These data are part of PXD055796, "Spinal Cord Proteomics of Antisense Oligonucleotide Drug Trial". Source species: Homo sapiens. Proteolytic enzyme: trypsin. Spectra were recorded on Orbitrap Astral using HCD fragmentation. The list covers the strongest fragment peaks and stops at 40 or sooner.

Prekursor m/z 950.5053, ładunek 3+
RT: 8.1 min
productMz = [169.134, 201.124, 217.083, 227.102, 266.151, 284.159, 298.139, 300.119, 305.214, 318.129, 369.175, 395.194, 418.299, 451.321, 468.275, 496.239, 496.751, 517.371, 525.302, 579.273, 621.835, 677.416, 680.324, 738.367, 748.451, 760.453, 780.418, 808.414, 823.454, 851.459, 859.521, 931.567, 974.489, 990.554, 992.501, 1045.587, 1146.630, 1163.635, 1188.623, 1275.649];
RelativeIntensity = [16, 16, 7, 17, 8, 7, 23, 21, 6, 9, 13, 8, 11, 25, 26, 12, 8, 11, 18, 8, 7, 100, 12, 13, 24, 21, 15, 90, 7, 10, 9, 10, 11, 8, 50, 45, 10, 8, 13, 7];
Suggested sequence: [+304.2071]-YGPGEPSPVSETVVTPEAAPEK[+304.2071]
Match confidence: 99%
PTMs: a TMTpro tag on the N-terminus and a TMTpro tag on K22
Mass error: -1.8 ppm
Share of listed intensity explained: 76%
Bond coverage: 11 of 21
Protein: Neural cell adhesion molecule L1 (L1CAM, P32004)
Position in protein: 695-716
Protein's organism: Homo sapiens
Measured neutral mass: 2848.494 Da
Residues whose order the peaks leave open: P3-E5, P6-S7, P8-V9, E11-V14, P16-A18, P20-E21
Annotated peaks: 451.321 (y1), 677.416 (y3), 748.451 (y4), 1045.587 (y7), 1146.630 (y8), 468.275 (b1), 525.302 (b2), 808.414 (b5), 992.501 (b7), 1188.623 (b9), 1275.649 (b10), 974.489 (b7-18), 780.418 (a5), 201.124 (TV internal), 217.083 (SE internal), 227.102 (EP internal), 266.151 (SPV-18 internal), 284.159 (SPV internal), 298.139 (PEA internal), 300.119 (SET-18 internal), 318.129 (SET internal), 369.175 (PEAA internal), 305.214 (intact tag)